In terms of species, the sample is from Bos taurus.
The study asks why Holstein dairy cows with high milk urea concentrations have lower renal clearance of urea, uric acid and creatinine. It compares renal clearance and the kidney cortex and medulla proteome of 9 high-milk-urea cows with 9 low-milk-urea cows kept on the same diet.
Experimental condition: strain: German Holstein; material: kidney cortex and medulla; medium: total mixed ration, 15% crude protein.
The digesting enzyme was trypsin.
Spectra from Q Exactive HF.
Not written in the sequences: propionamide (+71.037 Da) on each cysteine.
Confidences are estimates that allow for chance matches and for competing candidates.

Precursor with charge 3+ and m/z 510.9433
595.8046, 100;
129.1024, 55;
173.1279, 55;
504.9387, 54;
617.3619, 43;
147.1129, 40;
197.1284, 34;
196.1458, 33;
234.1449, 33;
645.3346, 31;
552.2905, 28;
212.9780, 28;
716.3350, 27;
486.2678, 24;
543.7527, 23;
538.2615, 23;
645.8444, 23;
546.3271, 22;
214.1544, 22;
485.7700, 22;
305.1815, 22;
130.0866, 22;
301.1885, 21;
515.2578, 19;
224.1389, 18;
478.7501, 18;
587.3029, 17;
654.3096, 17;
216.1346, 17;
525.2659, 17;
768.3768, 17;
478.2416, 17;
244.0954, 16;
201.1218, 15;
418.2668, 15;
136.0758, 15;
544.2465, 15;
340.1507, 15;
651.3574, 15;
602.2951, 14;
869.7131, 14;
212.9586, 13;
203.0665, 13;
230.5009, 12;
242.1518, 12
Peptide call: QLVSDENKAQLASK
P(correct): 99%
Mods: none
Molecular formula: C64H111N19O24
Calculated mass: 1529.8049 Da
Precursor mass error: +2.0 ppm
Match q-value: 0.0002
Species: Bos taurus
Labelled peaks:
147.1129	y1
234.1449	y2
305.1815	y3
418.2668	y4
546.3271	y5
617.3619	y6
552.2905	y10++
595.8046	y11++
645.3346	y12++
242.1518	b2
129.1024	y1-H2O
130.0866	y1-NH3
216.1346	y2-H2O
201.1218	y4-NH3++
485.7700	y9-H2O++
486.2678	y9-NH3++
224.1389	b2-H2O
525.2659	b5-H2O
654.3096	b6-H2O
214.1544	a2
504.9387	parent-H2O+++
203.0665	internal-SD